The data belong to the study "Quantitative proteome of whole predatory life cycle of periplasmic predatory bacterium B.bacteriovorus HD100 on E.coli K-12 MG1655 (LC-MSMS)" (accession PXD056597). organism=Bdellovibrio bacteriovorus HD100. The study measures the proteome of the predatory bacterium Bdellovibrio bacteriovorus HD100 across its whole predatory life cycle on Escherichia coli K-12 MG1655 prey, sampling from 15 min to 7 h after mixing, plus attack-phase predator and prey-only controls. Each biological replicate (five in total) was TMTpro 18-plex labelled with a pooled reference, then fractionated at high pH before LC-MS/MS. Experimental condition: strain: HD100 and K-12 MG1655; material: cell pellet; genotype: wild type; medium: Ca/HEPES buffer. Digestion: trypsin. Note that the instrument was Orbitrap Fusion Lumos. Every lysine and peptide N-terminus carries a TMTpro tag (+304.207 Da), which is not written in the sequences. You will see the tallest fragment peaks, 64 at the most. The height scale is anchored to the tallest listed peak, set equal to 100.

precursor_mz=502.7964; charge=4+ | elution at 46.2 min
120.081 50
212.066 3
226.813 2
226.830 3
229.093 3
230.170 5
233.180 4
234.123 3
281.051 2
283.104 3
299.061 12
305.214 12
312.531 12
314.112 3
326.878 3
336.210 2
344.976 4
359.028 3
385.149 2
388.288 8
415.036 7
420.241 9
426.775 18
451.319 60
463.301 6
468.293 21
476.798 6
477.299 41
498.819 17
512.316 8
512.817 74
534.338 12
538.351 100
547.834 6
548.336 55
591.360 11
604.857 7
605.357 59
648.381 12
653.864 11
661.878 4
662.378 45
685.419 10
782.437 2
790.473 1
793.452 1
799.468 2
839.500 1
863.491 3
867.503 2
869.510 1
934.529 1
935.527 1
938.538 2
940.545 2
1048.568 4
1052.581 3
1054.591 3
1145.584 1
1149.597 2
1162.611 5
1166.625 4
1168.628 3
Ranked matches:
#1 DKTAANNFSK (99%)
Chemical formula: C70[13C]21H149N17[15N]6O26; Bond coverage: 9 of 9; Observed mass: 2007.156 Da
Peak identities:
y1+ 451.319
y2+ 538.351
y3+ 685.419
y4+ 799.468
b1+ 420.241
b2++ 426.775
b3++ 477.299
b4++ 512.817
b5++ 548.336
b6++ 605.357
b7++ 662.378
y4-NH3+ 782.437
b3-H2O++ 468.293
b7-NH3++ 653.864
NN internal 229.093
imm(F) 120.081
intact tag 305.214